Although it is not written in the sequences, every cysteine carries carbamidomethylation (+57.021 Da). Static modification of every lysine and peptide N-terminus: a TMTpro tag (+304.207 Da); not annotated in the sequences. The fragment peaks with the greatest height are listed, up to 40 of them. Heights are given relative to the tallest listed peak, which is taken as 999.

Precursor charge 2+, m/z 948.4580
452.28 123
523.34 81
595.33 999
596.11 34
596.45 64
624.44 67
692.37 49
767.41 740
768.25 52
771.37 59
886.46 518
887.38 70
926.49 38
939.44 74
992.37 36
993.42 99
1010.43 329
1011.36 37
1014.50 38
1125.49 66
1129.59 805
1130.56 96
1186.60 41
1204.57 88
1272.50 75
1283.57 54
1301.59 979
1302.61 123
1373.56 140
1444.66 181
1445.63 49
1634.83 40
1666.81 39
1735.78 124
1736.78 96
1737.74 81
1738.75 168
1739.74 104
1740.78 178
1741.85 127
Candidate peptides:
  FATFDQDGN[Deamidated]GYISR: very high
PTMs: deamidation on N9 | Calculated monoisotopic mass: 1894.9022 Da | Error: -0.4 ppm | Intensity explained: 84% | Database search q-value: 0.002 | Protein match: Putative calcium binding protein (KY5_3550c, A0A291QAI0) | Location: 14-27 | Protein's organism: Streptomyces formicae
Annotation:
| m/z | ion |
|---|---|
| 452.28 | b1 |
| 523.34 | b2 |
| 595.33 | y5 |
| 624.44 | b3 |
| 692.37 | y6-H2O |
| 767.41 | y7 |
| 768.25 | y7 iso1 |
| 771.37 | b4 |
| 886.46 | b5 |
| 887.38 | b5 iso1 |
| 939.44 | prec-H2O 2+ |
| 992.37 | y9-H2O |
| 993.42 | y9-NH3 |
| 1010.43 | y9 |
| 1011.36 | y9 iso1 |
| 1014.50 | b6 |
| 1125.49 | y10 |
| 1129.59 | b7 |
| 1130.56 | b7 iso1 |
| 1186.60 | b8 |
| 1272.50 | y11 |
| 1283.57 | b9-H2O |
| 1301.59 | b9 |
| 1302.61 | b9 iso1 |
| 1373.56 | y12 |
| 1444.66 | y13 |
| 1445.63 | y13 iso1 |
| 1634.83 | b12 |

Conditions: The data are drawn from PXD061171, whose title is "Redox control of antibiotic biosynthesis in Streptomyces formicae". The sample material stems from Streptomyces formicae. Sample details: material: whole-cell biomass; medium: SFM agar; time: 5 days growth. The proteins had been digested by trypsin. The measurements used Orbitrap Eclipse as the mass spectrometer and CID for fragmentation. Fragment tolerance: 0.5 m/z.